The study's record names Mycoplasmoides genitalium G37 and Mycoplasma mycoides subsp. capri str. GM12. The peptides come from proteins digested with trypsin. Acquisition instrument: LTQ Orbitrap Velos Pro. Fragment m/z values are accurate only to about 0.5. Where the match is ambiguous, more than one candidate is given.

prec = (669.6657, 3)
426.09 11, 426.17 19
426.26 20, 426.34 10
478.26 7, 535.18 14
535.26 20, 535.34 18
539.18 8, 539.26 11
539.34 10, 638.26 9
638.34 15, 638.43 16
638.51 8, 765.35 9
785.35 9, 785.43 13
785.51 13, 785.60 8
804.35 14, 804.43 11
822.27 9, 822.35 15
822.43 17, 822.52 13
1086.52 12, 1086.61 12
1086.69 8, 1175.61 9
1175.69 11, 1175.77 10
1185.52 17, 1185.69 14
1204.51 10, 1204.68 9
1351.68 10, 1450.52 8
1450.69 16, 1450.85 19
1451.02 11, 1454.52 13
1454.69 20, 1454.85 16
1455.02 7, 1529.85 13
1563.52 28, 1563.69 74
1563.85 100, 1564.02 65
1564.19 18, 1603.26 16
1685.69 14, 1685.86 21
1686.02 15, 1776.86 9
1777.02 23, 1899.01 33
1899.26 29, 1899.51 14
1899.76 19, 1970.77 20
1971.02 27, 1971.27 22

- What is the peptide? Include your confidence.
  DPNVIVFGEDVGTEGGVFR (99%)

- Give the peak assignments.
  y4 478.26
y5 +G 535.26
y8 +GTE 822.43
b4 426.26
b5 +I 539.26
b6 +V 638.43
b7 +F 785.51
b10 +GED 1086.61
b11 +V 1185.52
b15 1529.85
b17 +GV 1685.86
y8-H2O 804.35
y13-H2O 1351.68
y14-H2O 1450.69
y15-H2O 1563.85
b14-H2O 1454.69
y7 or b15²⁺ 765.35

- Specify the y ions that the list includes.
  y4, y5 and y8.

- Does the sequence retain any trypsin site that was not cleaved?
  None.